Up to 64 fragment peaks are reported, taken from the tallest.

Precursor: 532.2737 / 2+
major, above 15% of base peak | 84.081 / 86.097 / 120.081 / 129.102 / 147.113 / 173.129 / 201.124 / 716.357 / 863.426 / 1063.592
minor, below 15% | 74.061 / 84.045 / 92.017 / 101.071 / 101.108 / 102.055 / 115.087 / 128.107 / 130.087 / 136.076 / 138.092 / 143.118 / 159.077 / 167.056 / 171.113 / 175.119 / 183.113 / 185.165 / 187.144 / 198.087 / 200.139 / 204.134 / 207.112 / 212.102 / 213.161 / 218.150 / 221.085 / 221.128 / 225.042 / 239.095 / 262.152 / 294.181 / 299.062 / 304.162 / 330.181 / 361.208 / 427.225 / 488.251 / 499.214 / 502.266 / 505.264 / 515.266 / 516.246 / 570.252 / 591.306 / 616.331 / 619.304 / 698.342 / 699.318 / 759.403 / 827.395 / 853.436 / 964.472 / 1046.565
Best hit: VTFPNGTEAK
Conf.: 99%
Modifications: none; Elemental formula: C47H74N12O16; Calculated mass: 1062.5346 Da; Share of listed intensity explained: 62%; Backbone bonds with an ion: 7 of 9; Neutral mass: 1062.533 Da; Order not shown by the fragments: G6-E8
Annotated peaks: [(74.061, "imm(T)"), (84.045, "imm(E-18)"), (84.081, "imm(K-17)"), (101.108, "imm(K)"), (102.055, "imm(E)"), (120.081, "imm(F)"), (129.102, "y1-18"), (130.087, "y1-17"), (147.113, "y1"), (159.077, "int. GT"), (173.129, "a2"), (183.113, "b2-18"), (200.139, "y2-18"), (201.124, "b2"), (212.102, "int. PN"), (218.150, "y2"), (330.181, "b3-18"), (499.214, "int. PNGTE"), (505.264, "y5"), (570.252, "int. PNGTEA"), (619.304, "y6"), (698.342, "y7-18"), (716.357, "y7"), (863.426, "y8"), (964.472, "y9")]

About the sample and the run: The analysed material came from Flavobacterium johnsoniae. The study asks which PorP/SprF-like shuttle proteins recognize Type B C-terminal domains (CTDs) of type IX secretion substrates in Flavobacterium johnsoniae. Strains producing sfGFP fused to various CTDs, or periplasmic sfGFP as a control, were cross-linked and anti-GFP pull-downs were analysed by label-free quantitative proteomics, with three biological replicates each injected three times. Recorded for this sample: strain: CJ1827 (streptomycin-resistant derivative of ATCC 17061); material: cell lysate; medium: Casitone Yeast Extract (CYE); extract: anti-GFP co-immunoprecipitation after DSSO cross-linking. Protease used: trypsin. What were the spectra measured on? Q Exactive Plus. Fragment peaks have been charge-reduced to 1+ wherever their charge could be determined.